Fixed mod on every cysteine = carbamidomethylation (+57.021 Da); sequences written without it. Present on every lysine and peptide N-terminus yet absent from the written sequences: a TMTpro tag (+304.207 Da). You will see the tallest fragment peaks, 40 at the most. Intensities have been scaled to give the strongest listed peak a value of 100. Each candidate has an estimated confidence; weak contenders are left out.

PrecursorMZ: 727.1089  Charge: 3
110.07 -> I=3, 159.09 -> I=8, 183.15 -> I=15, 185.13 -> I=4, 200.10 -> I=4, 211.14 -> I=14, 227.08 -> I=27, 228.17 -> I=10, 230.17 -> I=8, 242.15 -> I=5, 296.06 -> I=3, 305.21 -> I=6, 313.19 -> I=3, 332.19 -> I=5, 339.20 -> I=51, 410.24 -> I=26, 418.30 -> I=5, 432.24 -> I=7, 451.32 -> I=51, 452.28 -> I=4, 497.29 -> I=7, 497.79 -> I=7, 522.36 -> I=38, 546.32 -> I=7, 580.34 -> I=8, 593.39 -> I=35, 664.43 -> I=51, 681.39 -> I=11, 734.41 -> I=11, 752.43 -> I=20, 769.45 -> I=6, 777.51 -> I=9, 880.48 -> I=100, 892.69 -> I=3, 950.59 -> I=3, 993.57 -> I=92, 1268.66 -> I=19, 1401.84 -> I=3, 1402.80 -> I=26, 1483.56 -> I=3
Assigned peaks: 451.32 [y1]; 522.36 [y2]; 593.39 [y3]; 664.43 [y4]; 777.51 [y5]; 452.28 [b1]; 580.34 [b2]; 681.39 [b3]; 752.43 [b4]; 880.48 [b5]; 993.57 [b6]; 1402.80 [b10]; 734.41 [b4-H2O]; 183.15 [int LP-CO]; 185.13 [int AI]; 200.10 [int AQ]; 211.14 [int LP]; 242.15 [int QL]; 313.19 [int AQL]; 339.20 [int QLP]; 410.24 [int AQLP]; 305.21 [intact tag]
Peptide: FQTAQLPLQAIAAAK (firm)
Formula: C88[13C]14H169N21[15N]4O26 | Calculated monoisotopic mass: 2178.3022 Da | Precursor error: +1.2 ppm | Share of listed intensity explained: 81% | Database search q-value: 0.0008 | Precursor neutral mass: 2178.305 Da | Residues the ladder does not order: P7-A10

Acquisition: Proteins were cut into peptides with trypsin. Which instrument? Orbitrap Exploris 480. These are deconvoluted peaks, so an ion of higher charge, the precursor included, can appear at its 1+ m/z.